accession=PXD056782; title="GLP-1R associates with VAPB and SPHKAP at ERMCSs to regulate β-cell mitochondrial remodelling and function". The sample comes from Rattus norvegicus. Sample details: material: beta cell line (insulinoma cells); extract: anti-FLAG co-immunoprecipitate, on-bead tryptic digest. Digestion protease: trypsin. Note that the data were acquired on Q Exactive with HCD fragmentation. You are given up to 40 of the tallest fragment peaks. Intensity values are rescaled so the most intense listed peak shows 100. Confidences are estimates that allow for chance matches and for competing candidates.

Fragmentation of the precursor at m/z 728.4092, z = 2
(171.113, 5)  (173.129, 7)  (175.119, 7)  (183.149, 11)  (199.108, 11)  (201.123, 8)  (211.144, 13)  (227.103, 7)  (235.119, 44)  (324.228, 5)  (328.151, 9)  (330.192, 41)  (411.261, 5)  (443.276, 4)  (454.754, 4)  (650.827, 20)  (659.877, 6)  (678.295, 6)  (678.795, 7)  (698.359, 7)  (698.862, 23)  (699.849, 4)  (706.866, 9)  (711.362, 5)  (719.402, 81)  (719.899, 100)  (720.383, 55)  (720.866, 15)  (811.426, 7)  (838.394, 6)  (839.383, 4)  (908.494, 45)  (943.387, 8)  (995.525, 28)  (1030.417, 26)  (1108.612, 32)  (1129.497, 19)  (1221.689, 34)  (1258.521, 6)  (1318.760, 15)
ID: HPLLSPGGPQSPLR [0.90]
Modifications: none
Chemical formula: C65H106N20O18
Share of listed intensity explained: 63%
Cleavages seen: 6 of 13
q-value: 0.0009
Peak identities:
ion	m/z
p-NH3++	719.899
p-H2O++	719.402
y9	908.494
b2	235.119
b3-H2O	330.192
y12	1221.689
y11	1108.612
y10	995.525
internal PL	211.144
internal PL-CO	183.149
internal LS	201.123
internal LS-CO	173.129
y1	175.119
y13++	659.877
internal PLLS	411.261
internal PLL	324.228
b4-H2O	443.276
y9++	454.754